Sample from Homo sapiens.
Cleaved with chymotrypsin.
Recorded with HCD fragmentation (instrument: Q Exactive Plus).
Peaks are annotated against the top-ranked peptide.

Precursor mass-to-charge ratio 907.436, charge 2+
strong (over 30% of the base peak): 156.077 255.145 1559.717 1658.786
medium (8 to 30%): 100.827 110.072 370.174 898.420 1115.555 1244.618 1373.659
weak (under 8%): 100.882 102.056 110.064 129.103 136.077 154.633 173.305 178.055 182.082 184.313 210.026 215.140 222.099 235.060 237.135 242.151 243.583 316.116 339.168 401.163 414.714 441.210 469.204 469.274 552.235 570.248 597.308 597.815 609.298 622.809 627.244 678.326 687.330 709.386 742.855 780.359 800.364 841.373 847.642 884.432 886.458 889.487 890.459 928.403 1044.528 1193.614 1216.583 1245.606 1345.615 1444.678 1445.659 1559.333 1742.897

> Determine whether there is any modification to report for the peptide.
Modifications to report: none.

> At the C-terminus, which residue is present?
Histidine, H.

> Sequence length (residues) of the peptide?
It has 17 residues.

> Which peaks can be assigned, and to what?
156.077 (y1 +H); 255.145 (y2 +V); 370.174 (y3 +D); 441.210 (y4 +A); 570.248 (y5 +E); 841.373 (y8 +AAE); 928.403 (y9 +S); 742.855 (y14(2+)); 800.364 (y15(2+) +D); 215.140 (b2 +LT); 886.458 (b8); 1044.528 (b10 +SA); 1115.555 (b11 +A); 1244.618 (b12 +E); 622.809 (b12(2+)); 1373.659 (b13 +E); 687.330 (b13(2+)); 1444.678 (b14 +A); 1559.717 (b15 +D); 780.359 (b15(2+)); 1658.786 (b16 +V); 237.135 (y2-18); 552.235 (y5-18); 678.326 (b13-18(2+)); 898.420 (prec-18(2+)); 316.116 (int EAD); 401.163 (int AAEE); 102.056 (immonium E); 110.072 (immonium H)

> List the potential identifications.
1. LTDVTREASAAEEADVH, 90%

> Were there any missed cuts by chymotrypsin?
Total missed: 1 (after L1).